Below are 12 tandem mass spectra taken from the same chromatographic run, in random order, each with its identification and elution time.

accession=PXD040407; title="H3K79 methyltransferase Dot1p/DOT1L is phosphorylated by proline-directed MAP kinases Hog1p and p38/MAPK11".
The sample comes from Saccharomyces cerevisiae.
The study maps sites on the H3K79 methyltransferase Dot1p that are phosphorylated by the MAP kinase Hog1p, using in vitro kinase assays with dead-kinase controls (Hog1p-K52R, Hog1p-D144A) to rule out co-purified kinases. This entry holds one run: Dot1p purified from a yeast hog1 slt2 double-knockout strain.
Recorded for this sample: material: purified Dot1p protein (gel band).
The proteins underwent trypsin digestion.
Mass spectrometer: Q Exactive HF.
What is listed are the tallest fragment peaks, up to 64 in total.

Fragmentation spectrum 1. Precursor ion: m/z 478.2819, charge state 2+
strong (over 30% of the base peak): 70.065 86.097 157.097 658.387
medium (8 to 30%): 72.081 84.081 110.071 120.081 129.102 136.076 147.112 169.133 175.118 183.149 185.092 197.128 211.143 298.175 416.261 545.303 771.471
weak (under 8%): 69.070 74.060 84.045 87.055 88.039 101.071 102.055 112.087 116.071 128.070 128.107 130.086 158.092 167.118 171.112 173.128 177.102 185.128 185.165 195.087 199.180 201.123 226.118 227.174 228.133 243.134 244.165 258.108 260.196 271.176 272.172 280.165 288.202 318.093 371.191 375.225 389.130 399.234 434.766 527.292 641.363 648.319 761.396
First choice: SPLLEQLR
Posterior probability: 0.99
Marked peaks: 70.065 = P immonium, 84.045 = E-H2O immonium, 86.097 = L/I immonium, 101.071 = Q immonium, 102.055 = E immonium, 112.087 = R-NH3 immonium, 157.097 = a(2), 158.092 = y(1)-NH3, 175.118 = y(1), 183.149 = internal-PL-CO, 185.092 = b(2), 199.180 = internal-LL-CO, 211.143 = internal-PL, 227.174 = internal-LL, 243.134 = internal-LE, 258.108 = internal-EQ, 271.176 = y(2)-NH3, 280.165 = b(3)-H2O, 288.202 = y(2), 298.175 = b(3), 371.191 = internal-LEQ, 399.234 = y(3)-NH3, 416.261 = y(3), 434.766 = y(7)²⁺, 527.292 = y(4)-H2O, 545.303 = y(4), 641.363 = y(5)-NH3, 658.387 = y(5), 771.471 = y(6)
Eluted at 31.1 min

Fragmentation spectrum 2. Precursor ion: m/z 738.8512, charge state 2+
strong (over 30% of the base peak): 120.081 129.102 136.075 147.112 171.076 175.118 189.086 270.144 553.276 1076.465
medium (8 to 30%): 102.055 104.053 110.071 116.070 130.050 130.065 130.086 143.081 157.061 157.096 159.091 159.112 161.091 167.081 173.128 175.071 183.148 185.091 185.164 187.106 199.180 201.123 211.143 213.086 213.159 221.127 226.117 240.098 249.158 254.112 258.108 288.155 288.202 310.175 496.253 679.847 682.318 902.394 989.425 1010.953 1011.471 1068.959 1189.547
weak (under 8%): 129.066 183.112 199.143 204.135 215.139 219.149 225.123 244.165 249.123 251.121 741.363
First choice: TSVLSSGYEGWYK
Posterior probability: 0.99
Marked peaks: 102.055 = E immonium, 129.102 = y(1)-H2O, 130.086 = y(1)-NH3, 136.075 = Y immonium, 147.112 = y(1), 157.061 = internal-SS-H2O, 159.091 = W immonium, 159.112 = internal-SV-CO, 161.091 = a(2), 171.076 = b(2)-H2O, 173.128 = internal-LS-CO, 175.071 = internal-SS, 183.112 = internal-LS-H2O, 185.164 = internal-VL-CO, 187.106 = internal-SV, 189.086 = b(2), 201.123 = internal-LS, 213.159 = internal-VL, 270.144 = b(3)-H2O, 288.155 = b(3), 310.175 = y(2), 496.253 = y(3), 553.276 = y(4), 682.318 = y(5), 902.394 = y(7), 989.425 = y(8), 1076.465 = y(9), 1189.547 = y(10)
Eluted at 32.7 min

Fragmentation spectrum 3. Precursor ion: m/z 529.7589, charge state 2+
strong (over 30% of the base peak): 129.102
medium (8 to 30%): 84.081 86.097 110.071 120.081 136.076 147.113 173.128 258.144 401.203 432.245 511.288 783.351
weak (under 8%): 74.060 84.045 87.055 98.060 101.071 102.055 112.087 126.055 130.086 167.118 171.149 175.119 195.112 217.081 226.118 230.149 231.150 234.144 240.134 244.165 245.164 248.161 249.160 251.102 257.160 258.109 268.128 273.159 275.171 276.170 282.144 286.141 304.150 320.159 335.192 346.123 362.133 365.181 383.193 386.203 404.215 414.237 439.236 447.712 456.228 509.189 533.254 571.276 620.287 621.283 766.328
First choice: FKYSEEQK
Posterior probability: 0.99
Marked peaks: 84.045 = E-H2O immonium, 84.081 = K-NH3 immonium, 101.071 = Q immonium, 102.055 = E immonium, 120.081 = F immonium, 129.102 = y(1)-H2O, 130.086 = y(1)-NH3, 136.076 = Y immonium, 147.113 = y(1), 257.160 = y(2)-H2O, 258.144 = y(2)-NH3, 275.171 = y(2), 276.170 = b(2), 346.123 = internal-SEE, 386.203 = y(3)-H2O, 404.215 = y(3), 439.236 = b(3), 456.228 = y(7)²⁺, 509.189 = internal-YSEE, 533.254 = y(4), 620.287 = y(5), 783.351 = y(6)
Eluted at 20.6 min

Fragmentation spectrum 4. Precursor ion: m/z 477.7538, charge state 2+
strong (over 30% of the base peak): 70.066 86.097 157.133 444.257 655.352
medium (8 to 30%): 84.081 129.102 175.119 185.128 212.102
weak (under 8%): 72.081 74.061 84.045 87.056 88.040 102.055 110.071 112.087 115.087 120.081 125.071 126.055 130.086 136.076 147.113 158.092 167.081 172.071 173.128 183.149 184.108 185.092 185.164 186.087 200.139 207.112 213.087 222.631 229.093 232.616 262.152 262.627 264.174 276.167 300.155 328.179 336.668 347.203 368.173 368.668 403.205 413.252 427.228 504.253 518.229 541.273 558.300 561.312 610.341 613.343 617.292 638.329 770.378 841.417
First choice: LADPNPATR
Posterior probability: 0.99
Marked peaks: 70.066 = P immonium, 74.061 = T immonium, 86.097 = L/I immonium, 87.056 = N immonium, 88.040 = D immonium, 112.087 = R-NH3 immonium, 157.133 = a(2), 158.092 = y(1)-NH3, 175.119 = y(1), 184.108 = internal-PN-CO, 185.092 = internal-DP-CO, 185.128 = b(2), 212.102 = internal-PN, 213.087 = internal-DP, 222.631 = y(4)²⁺, 276.167 = y(2), 300.155 = b(3), 328.179 = y(6)²⁺, 347.203 = y(3), 427.228 = y(4)-NH3, 444.257 = y(4), 541.273 = y(5)-NH3, 558.300 = y(5), 638.329 = y(6)-NH3, 655.352 = y(6), 770.378 = y(7), 841.417 = y(8)
Eluted at 21.7 min

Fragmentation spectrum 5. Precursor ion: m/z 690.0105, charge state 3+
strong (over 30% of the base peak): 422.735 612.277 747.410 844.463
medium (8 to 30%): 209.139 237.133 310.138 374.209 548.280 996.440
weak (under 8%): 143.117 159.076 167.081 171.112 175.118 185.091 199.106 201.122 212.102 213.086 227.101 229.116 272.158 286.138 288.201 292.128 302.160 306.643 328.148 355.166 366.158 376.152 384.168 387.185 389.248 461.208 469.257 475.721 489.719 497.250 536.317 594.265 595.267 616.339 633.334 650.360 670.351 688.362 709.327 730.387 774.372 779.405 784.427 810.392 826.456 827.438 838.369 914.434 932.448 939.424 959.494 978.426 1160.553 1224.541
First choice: HVM[Oxidation]LDPETGLDPPNFTLR
Posterior probability: 0.99
Marked peaks: 143.117 = internal-GL-CO, 159.076 = internal-TG, 171.112 = internal-GL, 175.118 = y(1), 185.091 = internal-DP-CO, 199.106 = internal-PE-CO, 201.122 = internal-LD-CO, 209.139 = a(2), 212.102 = internal-PN, 213.086 = internal-DP, 227.101 = internal-PE, 229.116 = internal-LD, 237.133 = b(2), 272.158 = internal-TGL, 286.138 = internal-GLD, 288.201 = y(2), 306.643 = b(5)²⁺, 310.138 = internal-DPP, 328.148 = internal-PET, 355.166 = b(6)²⁺, 366.158 = b(3)-H2O, 374.209 = y(6)²⁺, 376.152 = internal-M[Oxidation]LD, 384.168 = b(3), 387.185 = internal-TGLD, 389.248 = y(3), 422.735 = y(7)²⁺, 461.208 = b(8)-H2O²⁺, 469.257 = a(4), 489.719 = b(9)-H2O²⁺, 497.250 = b(4), 536.317 = y(4), 548.280 = b(5)-CH4SO, 594.265 = b(5)-H2O, 612.277 = b(5), 633.334 = y(5)-NH3, 650.360 = y(5), 670.351 = internal-PPNFTL, 709.327 = b(6), 730.387 = y(6)-NH3, 747.410 = y(6), 774.372 = b(7)-CH4SO, 826.456 = y(7)-H2O, 827.438 = y(7)-NH3, 838.369 = b(7), 844.463 = y(7), 932.448 = b(9)-CH4SO, 939.424 = b(8), 959.494 = y(8), 978.426 = b(9)-H2O, 996.440 = b(9), 1160.553 = b(11)-CH4SO, 1224.541 = b(11)
Eluted at 35.0 min

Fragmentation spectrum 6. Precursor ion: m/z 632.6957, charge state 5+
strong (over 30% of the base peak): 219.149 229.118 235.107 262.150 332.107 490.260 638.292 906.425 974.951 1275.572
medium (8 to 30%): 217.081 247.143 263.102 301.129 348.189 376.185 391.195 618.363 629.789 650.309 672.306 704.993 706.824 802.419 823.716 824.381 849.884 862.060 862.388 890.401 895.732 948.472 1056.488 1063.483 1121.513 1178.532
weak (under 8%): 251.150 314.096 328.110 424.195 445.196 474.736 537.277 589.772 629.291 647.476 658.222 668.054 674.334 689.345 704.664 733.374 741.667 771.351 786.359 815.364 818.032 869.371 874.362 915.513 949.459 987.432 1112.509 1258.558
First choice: LDFVTDDLEYHLANTHPDDTNDKVESR
Posterior probability: 0.99
Marked peaks: 217.081 = internal-TD, 219.149 = internal-FV-CO, 229.118 = b(2), 235.107 = internal-DF-CO, 247.143 = internal-FV, 251.150 = internal-HL, 262.150 = y(2), 263.102 = internal-DF, 301.129 = internal-YH, 314.096 = internal-TDD-H2O, 328.110 = internal-PDD, 332.107 = internal-TDD, 348.189 = a(3), 376.185 = b(3), 391.195 = y(3), 424.195 = internal-ANTH, 474.736 = y(8)²⁺, 490.260 = y(4), 589.772 = y(10)²⁺, 618.363 = y(5), 629.291 = precursor-NH3⁵⁺, 629.789 = y(11)-NH3²⁺, 638.292 = y(11)²⁺, 650.309 = y(17)³⁺, 704.664 = y(18)³⁺, 706.824 = y(12)²⁺, 733.374 = y(6), 815.364 = b(14)-NH3²⁺, 823.716 = y(21)³⁺, 849.884 = y(15)²⁺, 862.060 = y(22)³⁺, 862.388 = y(22)³⁺ M+1, 895.732 = y(23)³⁺, 906.425 = y(16)²⁺, 948.472 = y(8), 974.951 = y(17)²⁺, 1056.488 = y(18)²⁺, 1063.483 = y(9), 1112.509 = y(19)-NH3²⁺, 1178.532 = y(10), 1258.558 = y(11)-NH3, 1275.572 = y(11)
Eluted at 33.4 min

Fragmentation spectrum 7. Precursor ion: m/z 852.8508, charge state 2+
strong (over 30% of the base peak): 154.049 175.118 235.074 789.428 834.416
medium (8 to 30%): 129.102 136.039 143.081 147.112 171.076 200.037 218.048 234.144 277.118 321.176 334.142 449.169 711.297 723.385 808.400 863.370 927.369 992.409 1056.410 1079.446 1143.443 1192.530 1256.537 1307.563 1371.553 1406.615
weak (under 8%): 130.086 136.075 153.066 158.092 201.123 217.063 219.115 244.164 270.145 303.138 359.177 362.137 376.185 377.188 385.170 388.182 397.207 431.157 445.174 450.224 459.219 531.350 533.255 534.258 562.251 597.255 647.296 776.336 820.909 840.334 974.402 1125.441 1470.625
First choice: SM[Oxidation]VDLSESENM[Oxidation]ESSK
Posterior probability: 0.99
Marked peaks: 129.102 = y(1)-H2O, 130.086 = y(1)-NH3, 147.112 = y(1), 171.076 = b(2)-CH4SO, 217.063 = b(2)-H2O, 234.144 = y(2), 235.074 = b(2), 270.145 = b(3)-CH4SO, 321.176 = y(3), 334.142 = b(3), 362.137 = internal-M[Oxidation]VD, 385.170 = b(4)-CH4SO, 431.157 = b(4)-H2O, 449.169 = b(4), 533.255 = y(5)-CH4SO, 534.258 = a(5), 562.251 = b(5), 597.255 = y(5), 647.296 = y(6)-CH4SO, 711.297 = y(6), 776.336 = y(7)-CH4SO, 840.334 = y(7), 863.370 = y(8)-CH4SO, 927.369 = y(8), 992.409 = y(9)-CH4SO, 1056.410 = y(9), 1079.446 = y(10)-CH4SO, 1125.441 = y(10)-H2O, 1143.443 = y(10), 1192.530 = y(11)-CH4SO, 1256.537 = y(11), 1307.563 = y(12)-CH4SO, 1371.553 = y(12), 1406.615 = y(13)-CH4SO, 1470.625 = y(13)
Eluted at 23.2 min

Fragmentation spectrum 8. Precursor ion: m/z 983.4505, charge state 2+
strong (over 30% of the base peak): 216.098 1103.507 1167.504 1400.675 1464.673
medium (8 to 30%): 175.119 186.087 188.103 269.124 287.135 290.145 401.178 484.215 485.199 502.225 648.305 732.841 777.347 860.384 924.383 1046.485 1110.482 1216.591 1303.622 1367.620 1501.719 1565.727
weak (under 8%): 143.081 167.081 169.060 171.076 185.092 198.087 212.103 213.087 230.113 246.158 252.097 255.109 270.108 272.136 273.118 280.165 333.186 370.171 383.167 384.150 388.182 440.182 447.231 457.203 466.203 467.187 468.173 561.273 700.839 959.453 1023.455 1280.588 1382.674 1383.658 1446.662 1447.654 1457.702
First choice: NTGQTPSLGSVM[Oxidation]ESNNSAR
Posterior probability: 0.99
Marked peaks: 167.081 = internal-PS-H2O, 175.119 = y(1), 185.092 = internal-PS, 186.087 = internal-GQ, 188.103 = a(2), 198.087 = b(2)-H2O, 212.103 = internal-QT-H2O, 216.098 = b(2), 230.113 = internal-QT, 246.158 = y(2), 255.109 = b(3)-H2O, 269.124 = internal-TGQ-H2O, 273.118 = b(3), 287.135 = internal-TGQ, 333.186 = y(3), 383.167 = b(4)-H2O, 384.150 = b(4)-NH3, 388.182 = internal-TGQT, 401.178 = b(4), 447.231 = y(4), 484.215 = b(5)-H2O, 485.199 = b(5)-NH3, 502.225 = b(5), 561.273 = y(5), 648.305 = y(6), 700.839 = y(14)-CH4SO²⁺, 732.841 = y(14)²⁺, 777.347 = y(7), 860.384 = y(8)-CH4SO, 924.383 = y(8), 959.453 = y(9)-CH4SO, 1023.455 = y(9), 1046.485 = y(10)-CH4SO, 1103.507 = y(11)-CH4SO, 1110.482 = y(10), 1167.504 = y(11), 1216.591 = y(12)-CH4SO, 1280.588 = y(12), 1303.622 = y(13)-CH4SO, 1367.620 = y(13), 1400.675 = y(14)-CH4SO, 1446.662 = y(14)-H2O, 1447.654 = y(14)-NH3, 1464.673 = y(14), 1501.719 = y(15)-CH4SO, 1565.727 = y(15)
Eluted at 25.6 min

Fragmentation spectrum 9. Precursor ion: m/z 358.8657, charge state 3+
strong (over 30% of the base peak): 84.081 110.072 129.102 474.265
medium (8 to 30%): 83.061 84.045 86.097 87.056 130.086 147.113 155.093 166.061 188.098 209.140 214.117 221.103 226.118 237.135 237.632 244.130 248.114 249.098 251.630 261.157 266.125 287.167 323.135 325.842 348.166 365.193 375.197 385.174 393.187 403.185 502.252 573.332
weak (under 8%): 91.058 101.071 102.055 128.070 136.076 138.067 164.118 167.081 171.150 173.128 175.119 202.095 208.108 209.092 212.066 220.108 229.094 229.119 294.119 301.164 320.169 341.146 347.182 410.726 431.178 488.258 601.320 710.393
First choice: VHQHVVNNK
Posterior probability: 0.99
Marked peaks: 84.045 = Q-NH3 immonium, 84.081 = K-NH3 immonium, 87.056 = N immonium, 101.071 = Q immonium, 110.072 = H immonium, 129.102 = y(1)-H2O, 130.086 = y(1)-NH3, 147.113 = y(1), 209.140 = a(2), 214.117 = internal-VN, 229.094 = internal-NN, 237.135 = b(2), 244.130 = y(2)-NH3, 251.630 = b(4)²⁺, 261.157 = y(2), 266.125 = internal-HQ, 301.164 = b(5)²⁺, 325.842 = y(8)³⁺, 347.182 = b(3)-H2O, 348.166 = b(3)-NH3, 365.193 = b(3), 375.197 = y(3), 403.185 = internal-HQH, 474.265 = y(4), 488.258 = y(8)²⁺, 502.252 = b(4), 573.332 = y(5), 601.320 = b(5), 710.393 = y(6)
Eluted at 16.2 min

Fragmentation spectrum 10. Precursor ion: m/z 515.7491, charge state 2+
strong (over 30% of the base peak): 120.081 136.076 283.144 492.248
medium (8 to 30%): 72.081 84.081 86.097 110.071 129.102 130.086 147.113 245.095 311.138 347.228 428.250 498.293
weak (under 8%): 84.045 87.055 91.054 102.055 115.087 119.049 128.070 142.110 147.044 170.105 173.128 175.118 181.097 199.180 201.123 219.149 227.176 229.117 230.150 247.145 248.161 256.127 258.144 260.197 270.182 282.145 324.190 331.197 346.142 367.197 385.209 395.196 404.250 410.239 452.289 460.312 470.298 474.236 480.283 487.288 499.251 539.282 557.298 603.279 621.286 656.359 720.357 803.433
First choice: YFVEPM[Oxidation]TK
Posterior probability: 0.99
Marked peaks: 72.081 = V immonium, 84.045 = E-H2O immonium, 84.081 = K-NH3 immonium, 102.055 = E immonium, 120.081 = F immonium, 129.102 = y(1)-H2O, 130.086 = y(1)-NH3, 136.076 = Y immonium, 147.113 = y(1), 201.123 = internal-VE-CO, 219.149 = internal-FV-CO, 229.117 = internal-VE, 230.150 = y(2)-H2O, 245.095 = internal-PM[Oxidation], 247.145 = internal-FV, 248.161 = y(2), 283.144 = a(2), 311.138 = b(2), 331.197 = y(3)-CH4SO, 346.142 = internal-PM[Oxidation]T, 395.196 = y(3), 428.250 = y(4)-CH4SO, 474.236 = y(4)-H2O, 492.248 = y(4), 603.279 = y(5)-H2O, 621.286 = y(5), 656.359 = y(6)-CH4SO, 720.357 = y(6), 803.433 = y(7)-CH4SO
Eluted at 26.0 min

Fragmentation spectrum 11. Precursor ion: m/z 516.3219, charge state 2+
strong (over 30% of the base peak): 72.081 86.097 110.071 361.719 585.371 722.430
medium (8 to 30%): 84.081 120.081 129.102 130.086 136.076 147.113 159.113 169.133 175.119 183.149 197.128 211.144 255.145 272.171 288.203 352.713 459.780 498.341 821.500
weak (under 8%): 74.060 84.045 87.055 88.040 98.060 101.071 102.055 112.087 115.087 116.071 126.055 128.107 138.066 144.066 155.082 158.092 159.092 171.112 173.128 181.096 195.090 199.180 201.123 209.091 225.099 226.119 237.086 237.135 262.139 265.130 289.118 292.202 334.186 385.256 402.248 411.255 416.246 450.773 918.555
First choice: IPVHSIIPR
Posterior probability: 0.99
Marked peaks: 72.081 = V immonium, 86.097 = L/I immonium, 110.071 = H immonium, 112.087 = R-NH3 immonium, 158.092 = y(1)-NH3, 169.133 = internal-PV-CO, 173.128 = internal-SI-CO, 175.119 = y(1), 183.149 = a(2), 197.128 = internal-PV, 201.123 = internal-SI, 211.144 = b(2), 225.099 = internal-HS, 237.135 = internal-VH, 255.145 = y(2)-NH3, 272.171 = y(2), 292.202 = b(3)-H2O, 334.186 = internal-PVH, 352.713 = y(6)-H2O²⁺, 361.719 = y(6)²⁺, 385.256 = y(3), 402.248 = y(7)-H2O²⁺, 411.255 = y(7)²⁺, 450.773 = y(8)-H2O²⁺, 459.780 = y(8)²⁺, 498.341 = y(4), 585.371 = y(5), 722.430 = y(6), 821.500 = y(7), 918.555 = y(8)
Eluted at 27.9 min

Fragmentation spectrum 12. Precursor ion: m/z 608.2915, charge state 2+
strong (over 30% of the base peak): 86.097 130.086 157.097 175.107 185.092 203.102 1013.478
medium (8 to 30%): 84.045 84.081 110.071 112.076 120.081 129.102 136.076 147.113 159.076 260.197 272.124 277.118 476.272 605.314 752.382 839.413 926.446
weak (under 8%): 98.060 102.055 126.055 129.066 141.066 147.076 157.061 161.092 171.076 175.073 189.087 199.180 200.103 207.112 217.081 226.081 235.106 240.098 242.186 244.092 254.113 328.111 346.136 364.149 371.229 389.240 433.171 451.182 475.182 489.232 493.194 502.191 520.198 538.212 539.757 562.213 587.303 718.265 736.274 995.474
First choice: TTSSSFESEIK
Posterior probability: 0.99
Marked peaks: 84.045 = E-H2O immonium, 84.081 = K-NH3 immonium, 86.097 = L/I immonium, 102.055 = E immonium, 120.081 = F immonium, 129.102 = y(1)-H2O, 130.086 = y(1)-NH3, 147.076 = internal-SS-CO, 147.113 = y(1), 157.061 = internal-SS-H2O, 161.092 = internal-TS-CO, 171.076 = internal-TS-H2O, 175.073 = internal-SS, 175.107 = a(2), 185.092 = b(2)-H2O, 189.087 = internal-TS, 203.102 = b(2), 207.112 = internal-SF-CO, 217.081 = internal-ES, 235.106 = internal-SF, 242.186 = y(2)-H2O, 260.197 = y(2), 272.124 = b(3)-H2O, 277.118 = internal-FE, 364.149 = internal-SFE, 371.229 = y(3)-H2O, 389.240 = y(3), 451.182 = internal-SSFE, 476.272 = y(4), 493.194 = internal-FESE, 587.303 = y(5)-H2O, 605.314 = y(5), 752.382 = y(6), 839.413 = y(7), 926.446 = y(8), 995.474 = y(9)-H2O, 1013.478 = y(9)
Eluted at 26.4 min